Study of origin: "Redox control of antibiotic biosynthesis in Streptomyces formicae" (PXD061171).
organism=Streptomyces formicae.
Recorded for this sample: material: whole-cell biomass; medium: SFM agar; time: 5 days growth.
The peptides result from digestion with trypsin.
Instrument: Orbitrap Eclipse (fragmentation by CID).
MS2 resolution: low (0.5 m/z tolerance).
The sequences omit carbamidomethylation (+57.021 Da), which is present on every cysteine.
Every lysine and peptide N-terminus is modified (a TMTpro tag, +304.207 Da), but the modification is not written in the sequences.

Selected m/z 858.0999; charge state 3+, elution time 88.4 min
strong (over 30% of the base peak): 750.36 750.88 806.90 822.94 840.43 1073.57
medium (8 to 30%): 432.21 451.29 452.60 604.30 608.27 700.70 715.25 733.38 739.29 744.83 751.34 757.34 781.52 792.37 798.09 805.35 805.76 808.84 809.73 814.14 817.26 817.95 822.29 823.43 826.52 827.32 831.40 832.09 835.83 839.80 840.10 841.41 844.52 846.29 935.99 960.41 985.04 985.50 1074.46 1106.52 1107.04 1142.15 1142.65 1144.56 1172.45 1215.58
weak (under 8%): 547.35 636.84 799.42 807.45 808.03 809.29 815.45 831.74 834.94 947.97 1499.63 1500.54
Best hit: FTEVSFEAGQVIVQEGDAADR (99%)
Modifications: only the fixed ones | Molecular formula: C106[13C]7H175N27[15N]2O39 | Precursor mass error: +0.0 ppm | Intensity explained: 41% | Observed mass: 2571.278 Da | Termini: one end was not made by the enzyme
What each peak is: y4 = 432.21 | y5 = 547.35 | y6 = 604.30 | b9^2 = 636.84 | y14^2 or y7-H2O = 715.25 | y7 = 733.38 | b11^2 = 750.36 | b4 = 781.52 | b12-H2O^2 = 798.09 | b12^2 = 806.90 | y9 = 960.41 | b15^2 = 985.04 | y10 = 1073.57 | y10 M+1 = 1074.46 | b18^2 = 1106.52 | b19^2 = 1142.15 | b7 = 1144.56 | b8 = 1215.58